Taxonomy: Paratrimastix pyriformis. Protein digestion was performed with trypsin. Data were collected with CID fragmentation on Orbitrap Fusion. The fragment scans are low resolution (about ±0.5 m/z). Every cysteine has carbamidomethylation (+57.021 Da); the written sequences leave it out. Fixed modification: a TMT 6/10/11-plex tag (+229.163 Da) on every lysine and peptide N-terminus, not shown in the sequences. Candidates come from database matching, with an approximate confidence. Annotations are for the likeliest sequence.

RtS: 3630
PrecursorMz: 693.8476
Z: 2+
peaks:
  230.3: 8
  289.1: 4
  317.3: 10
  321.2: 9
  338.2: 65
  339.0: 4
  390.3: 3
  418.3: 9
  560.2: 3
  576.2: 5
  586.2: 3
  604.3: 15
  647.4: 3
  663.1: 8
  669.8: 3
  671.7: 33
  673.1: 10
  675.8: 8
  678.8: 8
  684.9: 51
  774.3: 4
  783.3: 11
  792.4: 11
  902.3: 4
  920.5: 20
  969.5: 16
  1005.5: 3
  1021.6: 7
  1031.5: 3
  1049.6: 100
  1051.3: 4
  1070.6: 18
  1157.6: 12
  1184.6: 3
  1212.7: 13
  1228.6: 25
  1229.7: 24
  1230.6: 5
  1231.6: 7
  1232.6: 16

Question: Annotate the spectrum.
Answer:
317.3 → b1
321.2 → y2-NH3
338.2 → y2
390.3 → a2
418.3 → b2
576.2 → a3
586.2 → b3-H2O
604.3 → b3
684.9 → precursor-H2O²⁺
783.3 → y6
792.4 → b5
920.5 → b6
969.5 → y7
1021.6 → a7
1031.5 → b7-H2O
1049.6 → b7
1070.6 → y8
1184.6 → a8
1212.7 → b8

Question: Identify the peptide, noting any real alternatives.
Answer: STWSTQEYR
Match confidence: 0.99
Other possibilities: none

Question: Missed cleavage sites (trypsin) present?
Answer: None.

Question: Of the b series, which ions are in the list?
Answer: b1, b2, b3, b5, b6, b7 and b8.

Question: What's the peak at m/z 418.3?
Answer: You are looking at b2 at m/z 418.3, which corresponds to the first 2 residues (ST), charge 1+.